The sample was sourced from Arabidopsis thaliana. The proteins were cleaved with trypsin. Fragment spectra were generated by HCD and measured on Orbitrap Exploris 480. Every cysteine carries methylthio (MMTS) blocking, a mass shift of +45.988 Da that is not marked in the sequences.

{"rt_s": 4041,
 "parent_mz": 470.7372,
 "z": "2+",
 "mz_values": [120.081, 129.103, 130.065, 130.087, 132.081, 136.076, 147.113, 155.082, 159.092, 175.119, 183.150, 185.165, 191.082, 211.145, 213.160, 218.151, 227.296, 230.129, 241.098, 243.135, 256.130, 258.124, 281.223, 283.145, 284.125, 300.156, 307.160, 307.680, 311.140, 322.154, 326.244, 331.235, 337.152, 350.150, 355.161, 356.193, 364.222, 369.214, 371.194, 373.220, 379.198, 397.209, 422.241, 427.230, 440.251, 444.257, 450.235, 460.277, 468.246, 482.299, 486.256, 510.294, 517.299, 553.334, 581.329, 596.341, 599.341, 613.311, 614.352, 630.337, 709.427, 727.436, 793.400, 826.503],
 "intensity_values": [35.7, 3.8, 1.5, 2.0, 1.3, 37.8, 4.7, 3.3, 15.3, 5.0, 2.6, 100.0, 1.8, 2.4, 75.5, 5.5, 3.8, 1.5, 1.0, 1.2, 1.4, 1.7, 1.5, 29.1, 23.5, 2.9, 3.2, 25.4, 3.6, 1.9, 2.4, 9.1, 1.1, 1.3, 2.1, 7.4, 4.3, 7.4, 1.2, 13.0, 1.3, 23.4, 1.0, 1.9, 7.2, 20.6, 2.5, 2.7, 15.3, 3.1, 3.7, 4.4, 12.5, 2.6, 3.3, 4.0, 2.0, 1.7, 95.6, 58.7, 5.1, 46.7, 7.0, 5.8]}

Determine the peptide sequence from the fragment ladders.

The 2+ precursor ion, m/z 470.7372, has neutral mass 939.460 Da.

We read the y series from the C-terminus, starting from water plus a proton (19.018):
y1 175.119: +156.101 = R
y3 373.220: +198.101 = a gap that may be P + T (this step gives no order)
y4 444.257: +71.037 = A
y5 630.337: +186.080 = W
y6 793.400: +163.063 = Y
Subtract the last y ion from the whole peptide (MH+): 147.07 = F

These singly charged ions give only part of the sequence: FYWA[gap 198.101]R.

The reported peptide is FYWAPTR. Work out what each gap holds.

198.101: PT, 198.100 by calculation
Its calculated mass is 939.460 Da, and the precursor gives 939.460.

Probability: 99%
Interpreted peaks:
* 175.12 = y1 +R
* 373.22 = y3 +PT
* 444.26 = y4 +A
* 630.34 = y5 +W
* 793.40 = y6 +Y
* 311.14 = b2 +FY
* 356.19 = y3-NH3
* 427.23 = y4-NH3
* 613.31 = y5-NH3
* 307.16 = y5-NH3²⁺
* 283.15 = a2
* 120.08 = immonium F
* 136.08 = immonium Y
* 159.09 = immonium W